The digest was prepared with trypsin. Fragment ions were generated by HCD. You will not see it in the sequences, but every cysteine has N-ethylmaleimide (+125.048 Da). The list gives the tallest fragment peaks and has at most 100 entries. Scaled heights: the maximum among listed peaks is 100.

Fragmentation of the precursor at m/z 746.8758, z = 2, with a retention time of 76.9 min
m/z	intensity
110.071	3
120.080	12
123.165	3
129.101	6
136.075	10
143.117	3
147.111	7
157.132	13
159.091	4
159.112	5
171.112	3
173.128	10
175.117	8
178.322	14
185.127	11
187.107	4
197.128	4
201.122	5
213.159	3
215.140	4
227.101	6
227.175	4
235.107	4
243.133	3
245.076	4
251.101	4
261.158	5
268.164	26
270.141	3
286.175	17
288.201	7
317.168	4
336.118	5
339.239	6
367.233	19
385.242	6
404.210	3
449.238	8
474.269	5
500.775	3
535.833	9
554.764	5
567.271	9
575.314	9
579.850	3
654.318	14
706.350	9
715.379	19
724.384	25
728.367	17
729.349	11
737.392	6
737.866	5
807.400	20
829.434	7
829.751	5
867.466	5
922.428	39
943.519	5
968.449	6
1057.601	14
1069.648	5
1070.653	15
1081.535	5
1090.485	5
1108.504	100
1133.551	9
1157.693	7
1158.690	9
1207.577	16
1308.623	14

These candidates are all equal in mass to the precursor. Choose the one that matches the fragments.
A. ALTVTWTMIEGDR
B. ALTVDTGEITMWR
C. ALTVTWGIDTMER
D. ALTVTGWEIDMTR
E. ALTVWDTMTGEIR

The answer is E, ALTVWDTMTGEIR.

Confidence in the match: 0.99
Interpreted peaks: 157.132 (a2) | 159.091 (Imm-W) | 173.128 (int TV-CO) | 175.117 (y1) | 185.127 (b2) | 197.128 (int LT-H2O) | 201.122 (int TV) | 215.140 (int LT) | 243.133 (int EI) | 268.164 (b3-H2O) | 286.175 (b3) | 288.201 (y2) | 367.233 (b4-H2O) | 385.242 (b4) | 404.210 (y7++) | 474.269 (y4) | 554.764 (y9++) | 575.314 (y5) | 706.350 (y6) | 737.866 (prec-H2O++) | 807.400 (y7) | 922.428 (y8) | 1090.485 (y9-H2O) | 1108.504 (y9) | 1207.577 (y10) | 1308.623 (y11)